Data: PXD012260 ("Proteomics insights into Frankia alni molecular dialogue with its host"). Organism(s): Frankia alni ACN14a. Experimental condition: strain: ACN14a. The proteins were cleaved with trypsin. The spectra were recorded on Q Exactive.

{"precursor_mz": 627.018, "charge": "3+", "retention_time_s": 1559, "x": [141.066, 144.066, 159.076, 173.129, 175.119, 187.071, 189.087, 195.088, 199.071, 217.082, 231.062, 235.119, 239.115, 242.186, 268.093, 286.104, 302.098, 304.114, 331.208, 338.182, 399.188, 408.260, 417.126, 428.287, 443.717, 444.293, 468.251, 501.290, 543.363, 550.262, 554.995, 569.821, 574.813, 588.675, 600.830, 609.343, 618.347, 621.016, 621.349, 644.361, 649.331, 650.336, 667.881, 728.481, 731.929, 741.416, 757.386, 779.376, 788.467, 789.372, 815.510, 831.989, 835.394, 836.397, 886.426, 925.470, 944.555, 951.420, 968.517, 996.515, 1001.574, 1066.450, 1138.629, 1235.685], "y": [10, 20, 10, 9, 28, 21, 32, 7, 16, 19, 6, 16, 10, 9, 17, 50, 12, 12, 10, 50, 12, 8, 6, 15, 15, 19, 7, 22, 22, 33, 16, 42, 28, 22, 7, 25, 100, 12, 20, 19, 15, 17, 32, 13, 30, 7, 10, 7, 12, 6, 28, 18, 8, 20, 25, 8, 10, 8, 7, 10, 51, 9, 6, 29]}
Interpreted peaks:
ion	m/z
y1	175.12
y3	331.21
y4	444.29
y5	543.36
y7	728.48
y8	815.51
y8²⁺	408.26
y9	944.56
y10	1001.57
y10²⁺	501.29
y11	1138.63
y11²⁺	569.82
y12	1235.69
y12²⁺	618.35
y13²⁺	667.88
y14²⁺	731.93
y15²⁺	788.47
y16²⁺	831.99
y16³⁺	555.00
y17³⁺	588.68
b2	217.08
b3	304.11
b6	644.36
b7	741.42
b9²⁺	468.25
y12-H2O²⁺	609.34
b2-H2O	199.07
b3-H2O	286.10
b4-H2O	399.19
a2	189.09
p-H2O³⁺	621.02
p-NH3³⁺	621.35
internal-HG	195.09
internal-PH	235.12
internal-LK	242.19
internal-SLKV	428.29
ID: DTSLKVPHGESGKVIGVR - 99%
Formula: C81H139N25O26
Share of listed intensity explained: 66%
Cleavages seen: 15 of 17
From protein: DNA-directed RNA polymerase subunit beta (rpoB, Q0RRT0)
Species: Frankia alni
Neutral mass: 1878.032 Da
Looks chimeric with: ADDDGEVPDYR/2 at m/z 626.26, with b2 187.07, b3 302.10, y2 338.18, b4 417.13, y4 550.26, y5 649.33, y7 835.39